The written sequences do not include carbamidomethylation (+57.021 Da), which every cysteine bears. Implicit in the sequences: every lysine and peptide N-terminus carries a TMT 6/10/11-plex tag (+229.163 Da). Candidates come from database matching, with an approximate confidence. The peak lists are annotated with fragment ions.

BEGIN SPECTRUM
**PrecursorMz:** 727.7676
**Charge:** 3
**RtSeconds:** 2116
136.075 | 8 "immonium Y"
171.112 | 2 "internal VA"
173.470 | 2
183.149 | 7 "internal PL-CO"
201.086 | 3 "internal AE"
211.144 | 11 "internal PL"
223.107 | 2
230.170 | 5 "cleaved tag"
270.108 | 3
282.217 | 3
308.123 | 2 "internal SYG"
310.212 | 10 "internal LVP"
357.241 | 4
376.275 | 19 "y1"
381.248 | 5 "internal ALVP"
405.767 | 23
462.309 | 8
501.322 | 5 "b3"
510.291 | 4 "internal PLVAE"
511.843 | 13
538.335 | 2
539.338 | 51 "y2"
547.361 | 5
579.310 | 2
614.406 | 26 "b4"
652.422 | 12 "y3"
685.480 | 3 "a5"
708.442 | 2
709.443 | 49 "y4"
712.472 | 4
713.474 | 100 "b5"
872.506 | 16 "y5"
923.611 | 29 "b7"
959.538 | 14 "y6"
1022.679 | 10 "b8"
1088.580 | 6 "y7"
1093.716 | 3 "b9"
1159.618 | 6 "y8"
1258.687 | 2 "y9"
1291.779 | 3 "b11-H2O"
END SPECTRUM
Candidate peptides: {"ISALVPLVAESYGIYK": "99%"}
Chemical formula: C98[13C]8H171N19[15N]2O27
Precursor error: -2.4 ppm
Backbone bonds with an ion: 12 of 15
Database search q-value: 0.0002
Source protein: Uncharacterized protein (CTHT_0011900, G0S106)
Order not shown by the fragments: I1-A3, P6-L7

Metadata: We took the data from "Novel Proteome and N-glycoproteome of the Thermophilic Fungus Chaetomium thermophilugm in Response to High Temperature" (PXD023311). Species of origin: Thermochaetoides thermophila. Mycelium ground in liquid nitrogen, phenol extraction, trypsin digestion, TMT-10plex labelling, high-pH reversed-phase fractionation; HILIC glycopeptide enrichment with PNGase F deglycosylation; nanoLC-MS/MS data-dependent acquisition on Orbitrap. Proteolysis was carried out with trypsin. The peptide ions were fragmented by HCD; the mass spectrometer was Q Exactive Plus.